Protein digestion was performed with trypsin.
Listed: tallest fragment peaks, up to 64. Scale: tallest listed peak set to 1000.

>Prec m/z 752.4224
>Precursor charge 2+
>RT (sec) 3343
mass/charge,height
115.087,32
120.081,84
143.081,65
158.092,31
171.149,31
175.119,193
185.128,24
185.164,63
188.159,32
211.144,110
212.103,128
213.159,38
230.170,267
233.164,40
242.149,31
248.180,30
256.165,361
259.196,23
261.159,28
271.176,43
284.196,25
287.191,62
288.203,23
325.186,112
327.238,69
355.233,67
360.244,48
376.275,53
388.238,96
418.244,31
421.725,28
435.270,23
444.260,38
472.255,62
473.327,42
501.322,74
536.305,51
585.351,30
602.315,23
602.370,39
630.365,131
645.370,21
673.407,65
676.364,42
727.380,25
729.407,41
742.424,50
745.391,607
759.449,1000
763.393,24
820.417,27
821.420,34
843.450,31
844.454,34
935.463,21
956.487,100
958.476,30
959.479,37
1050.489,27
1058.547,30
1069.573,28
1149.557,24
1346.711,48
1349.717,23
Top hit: (+229.16)-GTLEDPNLFIR
Confidence in the match: near certain
Elemental formula: C65[13C]4H111N16[15N]O20
Monoisotopic mass: 1502.8296 Da
Error: +0.4 ppm
Bond coverage: 9 of 10
Ions assigned: {"y1": 175.12, "y2": 288.20, "y3": 435.27, "y6": 759.45, "b1": 287.19, "b2": 388.24, "b3": 501.32, "b4": 630.37, "b5": 745.39, "b7": 956.49, "b8": 1069.57, "y1-17": 158.09, "y2-17": 271.18, "y3-17": 418.24, "y5-17": 645.37, "y6-17": 742.42, "b5-18": 727.38, "a1": 259.20, "a2": 360.24, "a3": 473.33, "a4": 602.37, "int PN": 212.10, "int LF-28": 233.16, "int LF": 261.16, "int PNL": 325.19, "int PNLF": 472.26, "immonium F": 120.08, "cleaved tag": 230.17}